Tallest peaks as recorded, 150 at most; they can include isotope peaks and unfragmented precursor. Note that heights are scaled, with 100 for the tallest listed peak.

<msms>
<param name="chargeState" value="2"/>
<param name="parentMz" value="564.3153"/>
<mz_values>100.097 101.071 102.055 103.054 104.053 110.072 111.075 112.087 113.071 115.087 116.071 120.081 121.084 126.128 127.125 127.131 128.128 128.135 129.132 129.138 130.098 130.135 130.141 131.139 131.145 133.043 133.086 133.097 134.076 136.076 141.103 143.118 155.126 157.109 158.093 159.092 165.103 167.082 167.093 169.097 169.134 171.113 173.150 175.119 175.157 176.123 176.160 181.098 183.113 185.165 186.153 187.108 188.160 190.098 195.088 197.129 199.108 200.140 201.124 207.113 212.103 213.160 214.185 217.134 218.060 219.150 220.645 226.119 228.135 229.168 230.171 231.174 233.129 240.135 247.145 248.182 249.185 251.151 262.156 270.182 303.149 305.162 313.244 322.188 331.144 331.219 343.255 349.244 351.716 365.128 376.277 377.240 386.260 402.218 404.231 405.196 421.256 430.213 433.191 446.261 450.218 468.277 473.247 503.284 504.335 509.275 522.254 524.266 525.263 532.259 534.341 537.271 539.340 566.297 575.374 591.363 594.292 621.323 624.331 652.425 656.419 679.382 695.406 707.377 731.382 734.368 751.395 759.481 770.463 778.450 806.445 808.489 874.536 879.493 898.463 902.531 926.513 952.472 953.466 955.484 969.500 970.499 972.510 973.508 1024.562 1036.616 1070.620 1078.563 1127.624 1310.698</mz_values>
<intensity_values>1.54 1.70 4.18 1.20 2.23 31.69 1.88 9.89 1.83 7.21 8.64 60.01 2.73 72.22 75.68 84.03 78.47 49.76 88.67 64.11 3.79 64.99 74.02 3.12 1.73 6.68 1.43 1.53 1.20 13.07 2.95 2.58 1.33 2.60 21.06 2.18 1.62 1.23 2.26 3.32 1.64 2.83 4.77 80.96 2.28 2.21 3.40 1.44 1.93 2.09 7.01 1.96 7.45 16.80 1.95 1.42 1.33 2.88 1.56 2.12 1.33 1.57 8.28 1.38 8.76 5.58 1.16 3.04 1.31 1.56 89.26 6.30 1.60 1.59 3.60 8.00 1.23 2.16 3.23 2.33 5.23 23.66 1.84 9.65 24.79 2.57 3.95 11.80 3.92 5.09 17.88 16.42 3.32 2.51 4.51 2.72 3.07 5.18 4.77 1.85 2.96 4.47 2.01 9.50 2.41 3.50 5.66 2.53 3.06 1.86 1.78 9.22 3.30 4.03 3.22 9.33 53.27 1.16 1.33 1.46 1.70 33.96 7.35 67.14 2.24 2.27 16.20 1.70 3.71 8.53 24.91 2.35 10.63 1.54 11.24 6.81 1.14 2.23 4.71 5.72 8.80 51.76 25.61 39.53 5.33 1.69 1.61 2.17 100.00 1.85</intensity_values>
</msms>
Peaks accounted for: 112.087 (R-NH3 immonium), 120.081 (F immonium), 121.084 (F immonium isotope), 126.128 (reporter), 127.125 (reporter), 127.131 (reporter), 128.128 (reporter), 128.135 (reporter), 129.132 (reporter), 129.138 (reporter), 130.135 (reporter), 130.141 (reporter), 131.139 (reporter), 131.145 (reporter), 133.043 (C(cam) immonium), 157.109 (y1-H2O), 158.093 (y1-NH3), 175.119 (y1), 176.123 (y1 isotope), 230.171 (tag ion), 231.174 (tag ion isotope), 270.182 (internal GLV), 305.162 (y2-NH3), 322.188 (y2), 331.144 (internal C(+57.02)GL), 349.244 (a1), 377.240 (b1), 404.231 (y3-NH3), 421.256 (y3), 430.213 (internal C(+57.02)GLV), 509.275 (a2), 534.341 (y4), 537.271 (b2), 566.297 (a3), 591.363 (y5), 594.292 (b3), 679.382 (a4), 707.377 (b4), 734.368 (y6-NH3), 751.395 (y6), 778.450 (a5), 806.445 (b5), 1127.624 (precursor)
Putative peptide: (+229.16)-FC(+57.02)GLVFR - 98%
Modifications: a TMT 6/10/11-plex tag on the N-terminus and carbamidomethylation on C2
Calculated mass: 1126.6160 Da
Precursor error: +0.0 ppm
Protein's organism: Homo sapiens
Order taken from the database: none

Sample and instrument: The specimen is from Homo sapiens. Sample conditions: strain: iPSC line with NKX2-1 GFP and SFTPC tdTomato reporters; material: iPSC-derived alveolar epithelial type 2 cells; genotype: doxycycline-inducible KRAS G12D in AAVS1; extract: whole proteome; tmt mix: doxycycline vs vehicle. Digestion protease: trypsin. MS instrument: Q Exactive HF-X. Fragment peaks have been charge-reduced to 1+ wherever their charge could be determined.